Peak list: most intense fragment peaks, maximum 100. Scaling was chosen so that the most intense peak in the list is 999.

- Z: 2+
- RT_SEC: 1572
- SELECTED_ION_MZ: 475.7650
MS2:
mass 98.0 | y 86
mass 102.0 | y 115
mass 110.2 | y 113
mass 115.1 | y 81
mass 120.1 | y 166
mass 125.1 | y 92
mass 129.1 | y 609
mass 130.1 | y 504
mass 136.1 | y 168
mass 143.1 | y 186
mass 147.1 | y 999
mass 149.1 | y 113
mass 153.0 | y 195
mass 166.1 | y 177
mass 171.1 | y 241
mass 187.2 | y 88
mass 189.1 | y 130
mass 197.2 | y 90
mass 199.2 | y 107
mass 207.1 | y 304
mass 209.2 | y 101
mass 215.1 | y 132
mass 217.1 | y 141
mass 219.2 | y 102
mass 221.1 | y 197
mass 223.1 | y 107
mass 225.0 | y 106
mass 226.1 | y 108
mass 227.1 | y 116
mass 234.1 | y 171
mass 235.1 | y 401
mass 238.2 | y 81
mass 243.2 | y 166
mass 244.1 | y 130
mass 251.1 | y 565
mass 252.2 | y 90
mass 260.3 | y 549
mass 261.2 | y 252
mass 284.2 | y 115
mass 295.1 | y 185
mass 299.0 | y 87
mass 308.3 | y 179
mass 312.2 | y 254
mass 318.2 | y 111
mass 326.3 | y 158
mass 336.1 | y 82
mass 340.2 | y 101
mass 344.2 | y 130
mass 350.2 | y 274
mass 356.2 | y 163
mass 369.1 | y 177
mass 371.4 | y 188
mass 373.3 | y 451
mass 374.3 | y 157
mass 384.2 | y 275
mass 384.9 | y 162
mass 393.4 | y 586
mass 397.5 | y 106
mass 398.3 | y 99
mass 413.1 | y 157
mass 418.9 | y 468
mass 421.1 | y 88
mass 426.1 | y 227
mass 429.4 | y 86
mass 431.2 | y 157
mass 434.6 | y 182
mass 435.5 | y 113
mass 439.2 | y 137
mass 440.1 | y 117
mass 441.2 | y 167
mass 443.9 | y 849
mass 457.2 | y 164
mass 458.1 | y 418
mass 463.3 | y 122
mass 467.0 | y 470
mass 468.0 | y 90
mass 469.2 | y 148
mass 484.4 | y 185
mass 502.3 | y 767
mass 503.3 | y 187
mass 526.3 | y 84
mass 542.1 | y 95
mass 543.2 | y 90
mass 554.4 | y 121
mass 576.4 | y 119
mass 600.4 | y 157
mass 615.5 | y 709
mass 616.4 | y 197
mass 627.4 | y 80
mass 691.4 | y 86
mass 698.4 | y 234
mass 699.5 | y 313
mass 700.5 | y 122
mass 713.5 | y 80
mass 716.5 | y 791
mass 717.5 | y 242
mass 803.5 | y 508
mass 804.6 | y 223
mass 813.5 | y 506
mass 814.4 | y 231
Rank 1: M[Oxidation]STIELLK
Posterior probability: 99%
Mods: oxidation on M1 | Formula: C41H75N9O14S | Calculated monoisotopic mass: 949.5154 Da | Mass error: +0.0 ppm | Bonds covered: 7 of 7 | Protein: Branched-chain-amino-acid aminotransferase (Ccel_1877, B8I382) | Location: 262-269 | Organism: Ruminiclostridium cellulolyticum | Measured neutral mass: 949.515 Da | Order not shown by the fragments: none
Fragment matches: a1 (120.1); y1-H2O (129.1); y1 (147.1); a2 (207.1); b2-H2O (217.1); b2 (235.1); y2 (260.3); b3-H2O (318.2); b3 (336.1); y3 (373.3); y3 13C (374.3); b4-H2O (431.2); prec-H2O++ (467.0); y4 (502.3); y4 13C (503.3); y5 (615.5); y5 13C (616.4); b6 (691.4); y6 (716.5); y6 13C (717.5); y7 (803.5); y7 13C (804.6)

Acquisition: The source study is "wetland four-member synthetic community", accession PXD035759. The protease here was trypsin. Instrument and fragmentation method: LTQ Orbitrap Elite, HCD. The fragment scans are low resolution (about ±0.5 m/z).